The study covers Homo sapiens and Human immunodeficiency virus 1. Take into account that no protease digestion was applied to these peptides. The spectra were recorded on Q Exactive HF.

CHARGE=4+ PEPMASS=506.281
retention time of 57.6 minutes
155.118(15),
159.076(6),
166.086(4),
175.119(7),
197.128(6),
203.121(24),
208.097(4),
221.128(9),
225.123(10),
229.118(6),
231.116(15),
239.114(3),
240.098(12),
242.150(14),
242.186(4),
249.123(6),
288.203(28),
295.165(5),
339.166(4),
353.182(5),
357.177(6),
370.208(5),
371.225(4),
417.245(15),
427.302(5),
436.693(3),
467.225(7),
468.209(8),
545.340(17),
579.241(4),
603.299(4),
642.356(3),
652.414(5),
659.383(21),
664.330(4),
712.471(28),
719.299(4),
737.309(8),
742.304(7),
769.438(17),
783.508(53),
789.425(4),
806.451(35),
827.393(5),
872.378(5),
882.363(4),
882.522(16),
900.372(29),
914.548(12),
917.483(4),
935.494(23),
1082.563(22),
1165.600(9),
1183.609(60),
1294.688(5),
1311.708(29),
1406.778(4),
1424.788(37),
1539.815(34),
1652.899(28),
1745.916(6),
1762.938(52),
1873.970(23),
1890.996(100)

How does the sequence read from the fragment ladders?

The neutral mass is 2021.095 Da for the 4+ precursor at m/z 506.281.

The y-ion series, read from the C-terminus, with a start of 19.018 (water plus a proton):
y1 175.119: +156.101 = R
y2 288.203: +113.084 = L/I
y3 417.245: +129.042 = E
y4 545.340: +128.095 = K
y5 659.383: +114.043 = N
y6 806.451: +147.068 = F
y7 935.494: +129.043 = E
y8 1082.563: +147.069 = F
y9 1183.609: +101.046 = T
y10 1311.708: +128.099 = K
y11 1424.788: +113.080 = L/I
y12 1539.815: +115.027 = D
y13 1652.899: +113.084 = L/I
Final y -> MH+: 369.20 = an unassigned stretch

b fragments, read from the N-terminus, starting with one proton (1.007):
b2 242.150: +241.143 = a gap, perhaps L/I + Q
b3 370.208: +128.058 = Q

From these steps alone: {241.143}QLDLKTFEFNKELR. Read L as L or I.

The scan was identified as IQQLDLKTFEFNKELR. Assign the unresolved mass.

- IQ: calculated 241.143, observed 241.143
The whole peptide comes to 2021.095 Da, against 2021.095 measured.

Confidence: 99%
Peak assignments:
- y1, 175.119
- y2, 288.203
- y3, 417.245
- y4, 545.340
- y5, 659.383
- y6, 806.451
- y7, 935.494
- y8, 1082.563
- y9, 1183.609
- y10, 1311.708
- y11, 1424.788
- y12, 1539.815
- y13, 1652.899
- b2, 242.150
- b3, 370.208
- y5-NH3, 642.356
- y6-NH3, 789.425
- y7-H2O, 917.483
- y9-H2O, 1165.600
- y10-NH3, 1294.688
- y11-H2O, 1406.778
- y14-H2O, 1762.938
- y15-H2O, 1890.996
- b2-NH3, 225.123
- b3-NH3, 353.182
- internal TF-CO, 221.128
- internal LD, 229.118
- internal LK, 242.186
- internal TF, 249.123
- internal QLD, 357.177